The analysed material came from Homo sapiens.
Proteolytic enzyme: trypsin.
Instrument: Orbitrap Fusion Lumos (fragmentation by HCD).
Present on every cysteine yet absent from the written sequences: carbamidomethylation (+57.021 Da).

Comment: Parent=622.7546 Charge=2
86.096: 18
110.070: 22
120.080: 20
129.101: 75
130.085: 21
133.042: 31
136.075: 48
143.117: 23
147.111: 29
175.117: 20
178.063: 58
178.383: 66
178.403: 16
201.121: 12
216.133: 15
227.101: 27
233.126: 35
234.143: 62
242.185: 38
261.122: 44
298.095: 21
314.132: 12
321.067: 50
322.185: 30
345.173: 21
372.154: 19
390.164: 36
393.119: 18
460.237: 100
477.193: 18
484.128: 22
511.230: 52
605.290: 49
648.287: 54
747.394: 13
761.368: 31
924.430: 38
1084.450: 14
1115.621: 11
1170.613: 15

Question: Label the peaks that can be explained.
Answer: y1-H2O = 129.101; y5 = 648.287; y4 = 511.230; b2 = 321.067; immonium Y = 136.075; y7 = 924.430; a1 = 133.042; y6 = 761.368; y1 = 147.111; b3 = 484.128; immonium H = 110.070; y1-NH3 = 130.085; immonium F = 120.080; immonium L/I = 86.096; y8 = 1084.450

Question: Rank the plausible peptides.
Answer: CCYLHCGFK
Probability: 99%
Competing matches: none in contention

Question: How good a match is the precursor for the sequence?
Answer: The error is +0.8 ppm, given a calculated m/z of 622.7541.